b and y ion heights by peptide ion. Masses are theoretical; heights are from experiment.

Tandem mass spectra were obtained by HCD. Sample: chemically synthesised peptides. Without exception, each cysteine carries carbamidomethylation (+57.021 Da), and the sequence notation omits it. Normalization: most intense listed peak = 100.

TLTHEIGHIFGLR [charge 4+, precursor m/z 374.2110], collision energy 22
1041.584=1 [y9]
912.541=1 [y8]
889.453=1 [b8]
799.457=1 [y7]
752.394=1 [b7]
742.436=1 [y6]
695.372=1 [b6]
640.349=2 [y11++]
605.377=7 [y5]
589.825=7 [y10++]
582.288=1 [b5]
521.296=12 [y9++]
501.772=1 [b9++]
492.293=27 [y4]
464.930=44 [y12+++]
456.774=5 [y8++]
453.246=2 [b4]
445.230=6 [b8++]
440.575=1 [b12+++]
427.235=100 [y11+++]
400.232=5 [y7++]
393.552=20 [y10+++]
383.873=1 [b10+++]
371.722=3 [y6++]
345.224=11 [y3]
334.850=1 [b9+++]
316.187=1 [b3]
304.852=1 [y8+++]
303.192=3 [y5++]
297.156=1 [b8+++]
291.648=1 [b5++]
288.203=1 [y2]
246.650=1 [y4++]
227.126=1 [b4++]
215.139=8 [b2]
175.119=1 [y1]

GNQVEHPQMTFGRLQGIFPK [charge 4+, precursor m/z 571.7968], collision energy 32
810.440=100 [y14++]
761.914=15 [y13++]
705.039=9 [y18+++]
697.884=24 [y12++]
662.352=27 [y17+++]
632.364=27 [y11++]
629.330=28 [y16+++]
586.315=27 [y15+++]
581.840=22 [y10++]
561.340=5 [y5]
540.629=37 [y14+++]
508.306=9 [y9++]
391.234=17 [y3]
300.130=10 [b3]
244.166=82 [y2]
172.072=31 [b2]
147.113=28 [y1]

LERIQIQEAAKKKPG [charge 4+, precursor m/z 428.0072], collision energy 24
956.552=1 [y9]
828.494=1 [y8]
753.462=1 [b6]
699.451=1 [y7]
655.893=1 [y12++]
640.378=5 [b5]
628.414=1 [y6]
599.351=2 [y11++]
557.377=1 [y5]
541.304=1 [b9++]
535.322=13 [y10++]
532.646=100 [y14+++]
512.979=1 [b13+++]
512.319=2 [b4]
505.785=1 [b8++]
489.632=26 [y13+++]
478.780=10 [y9++]
441.264=1 [b7++]
437.598=1 [y12+++]
429.282=1 [y4]
414.751=3 [y8++]
399.903=1 [y11+++]
399.235=1 [b3]
377.235=1 [b6++]
357.217=1 [y10+++]
350.229=4 [y7++]
320.692=5 [b5++]
319.522=1 [y9+++]
314.711=1 [y6++]
301.187=1 [y3]
279.192=1 [y5++]
256.663=1 [b4++]
243.134=2 [b2]
200.121=1 [b3++]
173.092=5 [y2]

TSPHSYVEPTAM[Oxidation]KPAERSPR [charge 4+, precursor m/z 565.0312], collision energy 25
917.959=4 [y16++]
901.405=27 [b8]
772.362=12 [b7]
743.378=12 [y13++]
719.357=5 [y19+++]
690.346=21 [y18+++]
678.856=100 [y12++]
657.995=14 [y17+++]
630.330=17 [y11++]
612.309=5 [y16+++]
579.806=26 [y10++]
544.287=12 [y9++]
495.921=9 [y13+++]
452.907=91 [y12+++]
451.206=23 [b8++]
406.722=5 [y7++]
386.685=5 [b7++]
189.087=13 [b2]

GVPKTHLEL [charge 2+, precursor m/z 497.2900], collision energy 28
837.483=36 [y7]
740.430=4 [y6]
733.436=3 [b7]
620.352=5 [b6]
612.335=4 [y5]
511.287=1 [y4]
483.293=1 [b5]
468.779=1 [y8++]
431.743=11 [b8++]
419.245=100 [y7++]
374.229=1 [y3]
367.221=2 [b7++]
310.679=2 [b6++]
261.145=2 [y2]
157.097=9 [b2]
132.102=3 [y1]

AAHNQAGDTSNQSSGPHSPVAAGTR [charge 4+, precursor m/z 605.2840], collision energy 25
1067.450=3 [b11]
953.407=7 [b10]
913.425=6 [y19++]
884.914=3 [y18++]
866.375=10 [b9]
827.401=11 [y17++]
776.877=37 [y16++]
765.327=19 [b8]
759.352=3 [y23+++]
758.416=3 [y8]
733.361=58 [y15++]
676.339=39 [y14++]
671.383=12 [y7]
650.300=10 [b7]
641.774=6 [b13++]
612.310=100 [y13++]
609.286=3 [y19+++]
598.258=20 [b12++]
593.279=19 [b6]
590.279=10 [y18+++]
568.794=38 [y12++]
551.936=8 [y17+++]
534.229=9 [b11++]
525.278=7 [y11++]
522.242=12 [b5]
518.254=7 [y16+++]
496.767=9 [y10++]
489.243=11 [y15+++]
477.207=5 [b10++]
475.262=9 [y5]
451.229=5 [y14+++]
448.241=2 [y9++]
433.691=28 [b9++]
404.225=5 [y4]
394.183=2 [b4]
383.167=16 [b8++]
379.711=2 [y8++]
336.195=4 [y7++]
333.188=6 [y3]
325.654=3 [b7++]
297.143=5 [b6++]
280.140=3 [b3]
261.625=3 [b5++]
238.135=2 [y5++]

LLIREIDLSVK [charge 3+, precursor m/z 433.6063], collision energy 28
625.403=4 [b5]
593.364=61 [y10++]
561.324=5 [y5]
536.822=100 [y9++]
480.280=4 [y8++]
446.297=11 [y4]
333.213=4 [y3]
246.181=2 [y2]
227.175=9 [b2]
147.113=12 [y1]

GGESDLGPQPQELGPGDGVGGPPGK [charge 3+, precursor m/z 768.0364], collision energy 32
1107.579=15 [y13]
994.495=84 [y12]
937.474=100 [y11]
872.437=12 [y19++]
841.369=13 [b9]
840.421=36 [y10]
731.370=65 [y16++]
668.373=56 [y8]
559.236=16 [b6]
512.283=80 [y6]
469.241=64 [y11++]
455.261=16 [y5]
398.240=60 [y4]
244.093=12 [b3]
147.113=18 [y1]